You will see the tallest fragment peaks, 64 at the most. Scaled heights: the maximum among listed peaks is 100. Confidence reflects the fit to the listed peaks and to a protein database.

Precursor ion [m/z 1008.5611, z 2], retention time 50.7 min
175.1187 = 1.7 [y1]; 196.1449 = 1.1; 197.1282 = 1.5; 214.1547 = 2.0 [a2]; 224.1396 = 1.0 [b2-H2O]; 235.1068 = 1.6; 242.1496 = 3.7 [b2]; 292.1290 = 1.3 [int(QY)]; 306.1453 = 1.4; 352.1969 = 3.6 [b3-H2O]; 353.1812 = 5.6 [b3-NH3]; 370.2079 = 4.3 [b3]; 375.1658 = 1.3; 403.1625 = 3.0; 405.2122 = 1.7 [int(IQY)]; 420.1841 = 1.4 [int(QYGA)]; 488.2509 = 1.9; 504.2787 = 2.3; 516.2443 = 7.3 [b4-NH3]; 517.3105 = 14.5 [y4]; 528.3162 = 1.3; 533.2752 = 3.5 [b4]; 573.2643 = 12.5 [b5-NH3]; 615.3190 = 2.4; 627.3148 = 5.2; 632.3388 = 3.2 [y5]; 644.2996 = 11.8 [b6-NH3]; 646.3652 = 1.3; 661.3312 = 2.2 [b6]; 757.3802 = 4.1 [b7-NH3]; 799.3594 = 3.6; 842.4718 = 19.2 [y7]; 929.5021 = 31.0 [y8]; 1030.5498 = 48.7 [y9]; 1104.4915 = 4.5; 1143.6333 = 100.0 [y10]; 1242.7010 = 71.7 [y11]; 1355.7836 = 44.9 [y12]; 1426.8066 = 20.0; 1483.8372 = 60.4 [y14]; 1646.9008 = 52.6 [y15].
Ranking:
- QIQYGALVLTSPLDQTLR | 99%
Modified residues: none; Calculated monoisotopic mass: 2015.1051 Da; Precursor error: +1.2 ppm; Matched intensity: 91%; Bonds covered: 12 of 17; Precursor neutral mass: 2015.108 Da; Residues the ladder does not order: Q1-I2, G5-A6, P12-L13, Q15-L17

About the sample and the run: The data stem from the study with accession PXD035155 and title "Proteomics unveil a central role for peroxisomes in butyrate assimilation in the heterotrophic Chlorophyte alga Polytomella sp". Organism: Polytomella sp. SAG 198.80. Sample details: strain: SAG 198.80; material: cells; medium: HAP medium with acetate (1 gC/L); time: exponential growth phase. The peptides result from digestion with trypsin. Measured on Q Exactive HF.